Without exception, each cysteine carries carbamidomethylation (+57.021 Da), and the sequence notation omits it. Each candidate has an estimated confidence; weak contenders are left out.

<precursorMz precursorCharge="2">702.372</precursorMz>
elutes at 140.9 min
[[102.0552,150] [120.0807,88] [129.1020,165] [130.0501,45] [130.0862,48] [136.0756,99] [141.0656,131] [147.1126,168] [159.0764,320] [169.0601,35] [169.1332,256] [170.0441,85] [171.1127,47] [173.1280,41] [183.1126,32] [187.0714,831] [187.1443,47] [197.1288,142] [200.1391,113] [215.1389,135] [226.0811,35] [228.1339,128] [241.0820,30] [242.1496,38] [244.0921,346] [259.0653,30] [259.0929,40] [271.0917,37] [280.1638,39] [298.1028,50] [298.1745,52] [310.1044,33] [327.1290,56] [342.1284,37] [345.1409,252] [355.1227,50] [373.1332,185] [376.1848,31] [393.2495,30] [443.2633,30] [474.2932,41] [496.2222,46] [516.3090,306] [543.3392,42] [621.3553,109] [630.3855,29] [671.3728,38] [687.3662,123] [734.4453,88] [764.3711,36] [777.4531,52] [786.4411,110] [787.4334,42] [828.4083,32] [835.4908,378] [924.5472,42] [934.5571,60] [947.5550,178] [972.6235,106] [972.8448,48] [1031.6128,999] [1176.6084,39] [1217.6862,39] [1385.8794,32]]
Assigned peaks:
y1 +K	147.1126
y4 +EVV	474.2932
y5 +F	621.3553
y6 +L	734.4453
y7 +T	835.4908
y8 +V	934.5571
y9 +P	1031.6128
y9++	516.3090
y11 +GE	1217.6862
b2 +GE	187.0714
b3 +G	244.0921
b4 +E	373.1332
y1-H2O	129.1020
y1-NH3	130.0862
b2-H2O	169.0601
b3-H2O	226.0811
b4-H2O	355.1227
a2	159.0764
a4	345.1409
internal-PV-CO	169.1332
internal-TL-CO	187.1443
internal-PV	197.1288
internal-TL	215.1389
internal-PVT-H2O	280.1638
internal-PVT	298.1745
internal-FEV	376.1848
internal-PVTLFE	687.3662
immonium E	102.0552
immonium F	120.0807
Ranked matches:
1. GEGEPVTLFEVVK: 99%
Formula: C64H102N14O21 | Organism: Homo sapiens | Precursor neutral mass: 1402.729 Da

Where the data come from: The biological material was derived from Homo sapiens. Recorded for this sample: method: Q Exactive, LC-MS/MS. The technique used to fragment the peptides was HCD.